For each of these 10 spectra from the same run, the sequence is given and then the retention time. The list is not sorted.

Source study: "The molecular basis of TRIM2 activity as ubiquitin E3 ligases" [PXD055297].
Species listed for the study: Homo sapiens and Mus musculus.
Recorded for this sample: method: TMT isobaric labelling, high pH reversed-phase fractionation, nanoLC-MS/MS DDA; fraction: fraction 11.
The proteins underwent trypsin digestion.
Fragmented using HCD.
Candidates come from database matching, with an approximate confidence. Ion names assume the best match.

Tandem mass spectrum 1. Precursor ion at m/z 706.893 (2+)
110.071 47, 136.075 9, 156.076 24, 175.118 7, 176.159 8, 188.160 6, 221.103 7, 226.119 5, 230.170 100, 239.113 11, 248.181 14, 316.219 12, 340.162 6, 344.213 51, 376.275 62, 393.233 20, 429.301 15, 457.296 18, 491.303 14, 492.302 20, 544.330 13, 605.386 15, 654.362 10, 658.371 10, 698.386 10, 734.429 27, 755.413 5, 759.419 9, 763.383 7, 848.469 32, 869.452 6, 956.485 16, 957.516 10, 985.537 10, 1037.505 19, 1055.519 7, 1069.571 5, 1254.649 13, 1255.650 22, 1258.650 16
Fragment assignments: Imm-Y at 136.075; intact tag at 230.170; a1 at 316.219; b1 at 344.213; y1 at 376.275; a2 at 429.301; b2 at 457.296; y2 at 491.303; b3 at 544.330; y3 at 654.362; b4 at 658.371; y4 at 755.413; b5 at 759.419; y5 at 869.452; y6 at 956.485; b7 at 1037.505; y7 at 1069.571
Best match: (+229.16)-NISNTYDK(+229.16) (99%)
tR = 32.9 min

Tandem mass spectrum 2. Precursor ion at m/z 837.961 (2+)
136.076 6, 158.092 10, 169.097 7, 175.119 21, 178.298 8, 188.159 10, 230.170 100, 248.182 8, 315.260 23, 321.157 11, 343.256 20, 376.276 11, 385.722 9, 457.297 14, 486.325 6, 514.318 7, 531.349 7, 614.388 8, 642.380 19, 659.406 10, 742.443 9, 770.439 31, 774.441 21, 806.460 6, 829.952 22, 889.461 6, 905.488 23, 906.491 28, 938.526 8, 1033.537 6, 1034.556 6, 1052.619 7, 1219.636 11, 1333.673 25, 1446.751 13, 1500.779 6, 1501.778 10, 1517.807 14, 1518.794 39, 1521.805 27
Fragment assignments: Imm-Y at 136.076; y1-17 at 158.092; y1 at 175.119; intact tag at 230.170; a1 at 315.260; y2-17 at 321.157; b1 at 343.256; b2 at 457.297; a3 at 486.325; b3 at 514.318; b4 at 642.380; a5 at 742.443; b5 at 770.439; y8 at 905.488; b7 at 938.526; y9 at 1033.537; b12 at 1500.779; b12 M+1 at 1501.778
Best match: (+229.16)-LNGQQPALASQYR (99%)
tR = 43.1 min

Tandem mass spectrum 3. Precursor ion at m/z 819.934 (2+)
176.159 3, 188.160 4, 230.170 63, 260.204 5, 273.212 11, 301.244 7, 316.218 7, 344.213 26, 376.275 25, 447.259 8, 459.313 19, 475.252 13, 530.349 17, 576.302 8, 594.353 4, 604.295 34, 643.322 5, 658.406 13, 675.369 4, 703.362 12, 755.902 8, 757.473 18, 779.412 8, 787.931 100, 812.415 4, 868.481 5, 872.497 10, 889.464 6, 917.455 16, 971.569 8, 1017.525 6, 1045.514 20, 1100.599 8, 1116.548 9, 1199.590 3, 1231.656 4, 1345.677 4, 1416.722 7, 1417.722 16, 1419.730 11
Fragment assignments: intact tag at 230.170; a1 at 316.218; b1 at 344.213; y1 at 376.275; a2 at 447.259; y2-64 at 459.313; b2 at 475.252; y3-64 at 530.349; a3 at 576.302; y3 at 594.353; b3 at 604.295; y4-64 at 658.406; a4 at 675.369; b4 at 703.362; y5-64 at 757.473; precursor-64^2 at 787.931; y6-64 at 872.497; a6 at 889.464; b6 at 917.455; y7-64 at 971.569; a7 at 1017.525; b7 at 1045.514; b8 at 1116.548; b9-64 at 1199.590; y9-64 at 1231.656
Best match: (+229.16)-NMEVDVQAM(+15.99)K(+229.16) (99%)
tR = 44.2 min

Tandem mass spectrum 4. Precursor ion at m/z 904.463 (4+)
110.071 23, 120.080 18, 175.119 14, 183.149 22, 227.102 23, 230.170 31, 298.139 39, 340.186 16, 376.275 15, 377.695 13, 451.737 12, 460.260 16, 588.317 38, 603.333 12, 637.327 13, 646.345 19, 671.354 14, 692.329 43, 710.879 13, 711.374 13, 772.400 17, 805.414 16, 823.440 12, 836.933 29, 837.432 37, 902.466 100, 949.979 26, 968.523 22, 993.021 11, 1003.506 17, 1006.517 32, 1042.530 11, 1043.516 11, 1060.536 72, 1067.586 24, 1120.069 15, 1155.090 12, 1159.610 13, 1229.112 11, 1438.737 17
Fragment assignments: Imm-H at 110.071; Imm-F at 120.080; y1 at 175.119; int. PE at 227.102; intact tag at 230.170; int. PEA at 298.139; int. PEL at 340.186; y8^2 at 451.737; b2 at 460.260; b3 at 588.317; b10^2 at 646.345; b16^3 at 671.354; y6 at 692.329; b11-18^2 at 710.879; b11-18^2 M+1 at 711.374; b5 at 772.400; y7 at 805.414; b13^2 at 836.933; b13^2 M+1 at 837.432; y8 at 902.466; b15^2 at 949.979; b7 at 968.523; y9 at 1003.506; b16^2 at 1006.517; y10-18 at 1042.530; y10-17 at 1043.516; y10 at 1060.536; b8 at 1067.586; b19^2 at 1155.090; y11 at 1159.610; b11 at 1438.737
Best match: (+229.16)-TEQPSPVVHSFPHPELPEAFVGTPISNTSQR (99%)
tR = 75.9 min

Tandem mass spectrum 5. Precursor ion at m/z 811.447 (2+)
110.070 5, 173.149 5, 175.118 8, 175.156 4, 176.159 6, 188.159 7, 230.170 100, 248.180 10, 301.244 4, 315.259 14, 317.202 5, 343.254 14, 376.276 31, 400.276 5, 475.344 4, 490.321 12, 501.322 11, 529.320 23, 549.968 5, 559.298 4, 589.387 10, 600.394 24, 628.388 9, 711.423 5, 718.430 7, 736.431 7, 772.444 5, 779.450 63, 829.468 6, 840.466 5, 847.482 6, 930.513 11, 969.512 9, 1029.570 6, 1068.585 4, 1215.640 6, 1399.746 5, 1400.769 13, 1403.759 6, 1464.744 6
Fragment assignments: intact tag at 230.170; a1 at 315.259; b1 at 343.254; y1 at 376.276; b2 at 400.276; y2 at 490.321; a3 at 501.322; b3 at 529.320; y3 at 589.387; a4 at 600.394; b4 at 628.388; b5-64 at 711.423; y4 at 718.430; precursor-64^2 at 779.450; y5-18 at 829.468; b6-64 at 840.466; y6-64 at 930.513; b7-64 at 969.512; b8-64 at 1068.585; y9-64 at 1215.640
Best match: (+229.16)-LGEVM(+15.99)EEVNK(+229.16) (99%)
tR = 51.4 min

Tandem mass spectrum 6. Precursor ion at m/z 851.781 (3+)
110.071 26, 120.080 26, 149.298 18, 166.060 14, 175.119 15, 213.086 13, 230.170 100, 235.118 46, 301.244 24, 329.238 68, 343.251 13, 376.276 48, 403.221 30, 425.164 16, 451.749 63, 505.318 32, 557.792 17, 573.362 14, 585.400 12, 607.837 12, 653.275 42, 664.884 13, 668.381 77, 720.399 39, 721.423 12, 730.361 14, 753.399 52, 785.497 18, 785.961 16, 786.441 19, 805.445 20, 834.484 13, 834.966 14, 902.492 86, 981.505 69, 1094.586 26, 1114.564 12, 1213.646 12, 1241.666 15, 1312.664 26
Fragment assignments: Imm-H at 110.071; Imm-F at 120.080; int. PD at 213.086; intact tag at 230.170; int. PH at 235.118; a1 at 301.244; b1 at 329.238; y1 at 376.276; y4^2 at 403.221; int. PPDD at 425.164; y5^2 at 451.749; y2 at 505.318; y7^2 at 557.792; int. PPDDLD at 653.275; y3 at 668.381; y10^2 at 730.361; b5 at 753.399; y4 at 805.445; y5 at 902.492; b7 at 981.505; b8 at 1094.586; y7 at 1114.564; b9 at 1241.666; y9 at 1312.664
Best match: (+229.16)-VPPDDLDLFPTPDPHYEK(+229.16) (99%)
tR = 82.0 min

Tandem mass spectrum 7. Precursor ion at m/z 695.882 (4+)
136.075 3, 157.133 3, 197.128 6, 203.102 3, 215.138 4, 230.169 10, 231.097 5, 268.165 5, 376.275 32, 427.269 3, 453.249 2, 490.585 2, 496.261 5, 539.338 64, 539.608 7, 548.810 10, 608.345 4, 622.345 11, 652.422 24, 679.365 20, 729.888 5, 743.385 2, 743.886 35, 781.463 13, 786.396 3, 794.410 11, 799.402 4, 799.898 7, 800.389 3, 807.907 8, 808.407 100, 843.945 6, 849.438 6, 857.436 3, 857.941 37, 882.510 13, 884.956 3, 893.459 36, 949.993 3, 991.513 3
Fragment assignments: Imm-Y at 136.075; int. LT-18 at 197.128; int. TE-28 at 203.102; int. LT at 215.138; intact tag at 230.169; int. TE at 231.097; y1 at 376.275; b3^2 at 427.269; b7^3 at 453.249; b8^3 at 496.261; y2 at 539.338; b5^2 at 548.810; b6^2 at 622.345; y3 at 652.422; b7^2 at 679.365; b8^2 at 743.886; y4 at 781.463; b9-18^2 at 799.402; b9-17^2 at 799.898; b9^2 at 808.407; b10^2 at 857.941; y5 at 882.510; b11^2 at 893.459; b12^2 at 949.993; b13-18^2 at 991.513
Best match: (+229.16)-K(+229.16)HENEFNEEVALTEIYK(+229.16) (99%)
tR = 65.7 min

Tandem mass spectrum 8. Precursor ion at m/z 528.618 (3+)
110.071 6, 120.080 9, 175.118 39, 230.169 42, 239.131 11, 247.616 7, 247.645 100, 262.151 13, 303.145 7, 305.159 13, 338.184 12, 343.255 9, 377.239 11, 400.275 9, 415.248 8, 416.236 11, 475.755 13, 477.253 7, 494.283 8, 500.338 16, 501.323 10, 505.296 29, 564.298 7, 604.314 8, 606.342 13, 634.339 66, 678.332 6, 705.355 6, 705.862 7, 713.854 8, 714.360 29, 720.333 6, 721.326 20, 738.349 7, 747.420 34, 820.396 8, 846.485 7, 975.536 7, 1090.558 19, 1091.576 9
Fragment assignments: Imm-F at 120.080; y1 at 175.118; intact tag at 230.169; y3-17^2 at 239.131; y3^2 at 247.645; y4^2 at 305.159; b1 at 377.239; y7^2 at 475.755; y3-17 at 477.253; y3 at 494.283; b2 at 505.296; y9^2 at 604.314; a3 at 606.342; b3 at 634.339; b9^2 at 705.355; b9^2 M+1 at 705.862; y5-18 at 720.333; y5-17 at 721.326; y5 at 738.349; b4 at 747.420; y6-17 at 820.396; b5 at 846.485; b6 at 975.536; b7 at 1090.558
Best match: (+229.16)-FQELVEDYRR (99%)
tR = 60.8 min

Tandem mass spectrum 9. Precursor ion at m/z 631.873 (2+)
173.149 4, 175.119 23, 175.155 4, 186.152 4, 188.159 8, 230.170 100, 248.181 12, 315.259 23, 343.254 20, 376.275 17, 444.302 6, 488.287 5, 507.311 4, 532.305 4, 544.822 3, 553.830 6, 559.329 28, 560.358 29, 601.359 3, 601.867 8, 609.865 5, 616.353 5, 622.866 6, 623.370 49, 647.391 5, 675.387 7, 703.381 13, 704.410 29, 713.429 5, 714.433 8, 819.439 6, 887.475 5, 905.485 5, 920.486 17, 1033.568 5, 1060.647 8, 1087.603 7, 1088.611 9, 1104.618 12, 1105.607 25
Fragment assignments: intact tag at 230.170; a1 at 315.259; b1 at 343.254; y1 at 376.275; b2 at 444.302; b3 at 559.329; y3 at 560.358; b4 at 616.353; precursor-18^2 at 622.866; y4 at 647.391; a5 at 675.387; b5 at 703.381; y5 at 704.410; y6 at 819.439; b7 at 887.475; y7 at 920.486
Best match: (+229.16)-ITDGSPSK(+229.16) (99%)
tR = 28.9 min

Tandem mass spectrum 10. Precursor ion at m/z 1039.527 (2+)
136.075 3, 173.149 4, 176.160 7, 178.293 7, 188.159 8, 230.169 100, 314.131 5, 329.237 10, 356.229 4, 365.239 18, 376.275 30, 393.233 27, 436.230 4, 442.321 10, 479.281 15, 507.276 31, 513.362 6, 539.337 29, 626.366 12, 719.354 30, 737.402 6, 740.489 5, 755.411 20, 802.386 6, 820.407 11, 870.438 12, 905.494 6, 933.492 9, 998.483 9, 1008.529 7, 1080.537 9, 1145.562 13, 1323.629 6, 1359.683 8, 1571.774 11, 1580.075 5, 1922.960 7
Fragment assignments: Imm-Y at 136.075; intact tag at 230.169; int. PDT at 314.131; a1 at 365.239; y1 at 376.275; b1 at 393.233; a2 at 479.281; b2 at 507.276; y2 at 539.337; y3 at 626.366; b4 at 719.354; y4-18 at 737.402; y4 at 755.411; b5-18 at 802.386; b5 at 820.407; y5 at 870.438; a6 at 905.494; b6 at 933.492; y6 at 998.483; y7 at 1145.562; b9 at 1323.629; y9 at 1359.683; y11 at 1571.774
Best match: (+229.16)-YNPDTLFQDESYK(+229.16) (99%)
tR = 72.1 min